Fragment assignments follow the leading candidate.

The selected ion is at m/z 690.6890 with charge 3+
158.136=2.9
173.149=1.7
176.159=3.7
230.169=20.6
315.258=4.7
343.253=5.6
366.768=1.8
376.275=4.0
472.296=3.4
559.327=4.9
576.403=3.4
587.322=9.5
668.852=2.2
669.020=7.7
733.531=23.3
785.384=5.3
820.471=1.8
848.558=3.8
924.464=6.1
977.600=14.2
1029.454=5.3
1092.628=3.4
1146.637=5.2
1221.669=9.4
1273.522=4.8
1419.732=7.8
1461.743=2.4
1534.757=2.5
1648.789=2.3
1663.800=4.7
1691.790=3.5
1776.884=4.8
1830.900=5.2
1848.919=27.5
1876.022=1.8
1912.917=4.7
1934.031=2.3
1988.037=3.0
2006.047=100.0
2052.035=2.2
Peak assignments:
y1 376.275
y2 733.531
y3 848.558
y4 977.600
y5 1092.628
y6 1221.669
y7^2+ 668.852
b1 343.253
b2 472.296
b3 587.322
y8-CH4SO 1419.732
y9-CH4SO 1534.757
y10-CH4SO 1663.800
b5-CH4SO 785.384
b7-CH4SO 1029.454
b9-CH4SO 1273.522
a1 315.258
a3 559.327
tag ion 230.169
First choice: (+229.16)-IEDM(+15.99)DEDEDK(+229.16)K(+229.16), probability 99%
PTMs: a TMT 6/10/11-plex tag on the N-terminus, oxidation on M4, a TMT 6/10/11-plex tag on K10 and a TMT 6/10/11-plex tag on K11 | Molecular formula: C78[13C]12H147N16[15N]3O33S | Mass error: +0.4 ppm | Share of listed intensity explained: 42% | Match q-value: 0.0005 | Precursor neutral mass: 2069.045 Da | Residues whose order the peaks leave open: none

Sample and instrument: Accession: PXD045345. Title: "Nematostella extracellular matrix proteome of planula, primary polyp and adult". The sample originates from Nematostella vectensis. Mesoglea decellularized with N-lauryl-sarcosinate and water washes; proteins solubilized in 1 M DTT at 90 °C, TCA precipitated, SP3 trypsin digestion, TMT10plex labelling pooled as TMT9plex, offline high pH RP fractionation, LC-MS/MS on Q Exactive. Experimental condition: material: decellularized mesoglea (extracellular matrix). Proteins were cut into peptides with trypsin. What were the spectra measured on? Q Exactive.